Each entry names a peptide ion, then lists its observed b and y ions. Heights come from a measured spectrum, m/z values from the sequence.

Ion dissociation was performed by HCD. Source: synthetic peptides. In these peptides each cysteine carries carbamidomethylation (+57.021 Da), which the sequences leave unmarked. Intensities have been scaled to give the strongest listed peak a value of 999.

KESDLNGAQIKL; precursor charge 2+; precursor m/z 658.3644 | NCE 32
1056.532  999 (b10+)
260.197  853 (y2+)
943.448  814 (b9+)
1058.584  547 (y10+)
592.817  469 (b11++)
1187.627  348 (y11+)
815.389  321 (b8+)
132.102  257 (y1+)
743.441  176 (y7+)
856.525  176 (y8+)
373.281  173 (y3+)
460.204  157 (b4+)
573.288  126 (b5+)
629.398  124 (y6+)
258.145  107 (b2+)
1184.627  100 (b11+)
408.198  96 (b8++)
687.331  96 (b6+)
971.552  87 (y9+)
501.340  66 (y4+)
372.680  65 (b7++)
472.228  50 (b9++)
345.177  41 (b3+)
572.377  36 (y5+)

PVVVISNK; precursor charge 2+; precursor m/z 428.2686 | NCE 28
659.409  999 (y6+)
197.128  543 (b2+)
560.340  335 (y5+)
758.477  235 (y7+)
296.197  197 (b3+)
348.188  177 (y3+)
461.272  170 (y4+)
395.265  93 (b4+)
147.113  78 (y1+)
261.156  67 (y2+)
508.349  18 (b5+)

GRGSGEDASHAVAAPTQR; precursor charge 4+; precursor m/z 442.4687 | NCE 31
513.223  999 (b11++)
562.758  530 (b12++)
501.278  527 (y4+)
477.705  507 (b10++)
598.276  471 (b13++)
251.143  375 (y4++)
404.225  366 (y3+)
817.344  145 (b9+)
415.205  121 (b5+)
303.178  108 (y2+)
659.274  93 (b7+)
175.119  90 (y1+)
633.795  59 (b14++)
544.247  57 (b6+)
643.352  42 (y6+)
572.315  41 (y5+)
813.458  36 (y8+)
730.311  30 (b8+)
612.310  29 (y12++)
742.421  28 (y7+)
358.183  21 (b4+)
330.141  16 (b7++)
475.762  15 (y9++)
272.627  9 (b6++)
214.130  9 (b2+)
286.661  8 (y5++)
954.402  5 (b10+)
208.106  4 (b5++)